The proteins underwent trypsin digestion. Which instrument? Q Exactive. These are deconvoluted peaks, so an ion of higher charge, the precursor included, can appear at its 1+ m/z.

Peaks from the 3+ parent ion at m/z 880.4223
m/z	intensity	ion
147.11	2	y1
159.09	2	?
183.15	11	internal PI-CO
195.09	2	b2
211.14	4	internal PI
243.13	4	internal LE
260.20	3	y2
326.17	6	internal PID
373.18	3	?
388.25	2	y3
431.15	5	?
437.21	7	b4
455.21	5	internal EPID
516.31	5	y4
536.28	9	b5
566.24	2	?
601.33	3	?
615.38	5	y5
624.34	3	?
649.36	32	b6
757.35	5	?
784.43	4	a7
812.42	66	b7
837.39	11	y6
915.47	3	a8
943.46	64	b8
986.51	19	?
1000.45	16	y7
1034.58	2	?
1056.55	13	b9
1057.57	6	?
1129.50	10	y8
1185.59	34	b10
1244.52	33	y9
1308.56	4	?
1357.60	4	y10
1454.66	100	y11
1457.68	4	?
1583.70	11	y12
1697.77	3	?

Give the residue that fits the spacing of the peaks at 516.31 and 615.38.
The gap equals 99.07 and corresponds to valine (V), which has a residue mass of 99.07.

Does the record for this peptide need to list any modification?
Yes; cysteinylation on C16.

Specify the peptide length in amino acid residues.
21 residues in total.

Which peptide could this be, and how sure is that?
HGLEVIYMIEPIDEYC[Cysteinyl]VQQLK [fairly confident, 90%]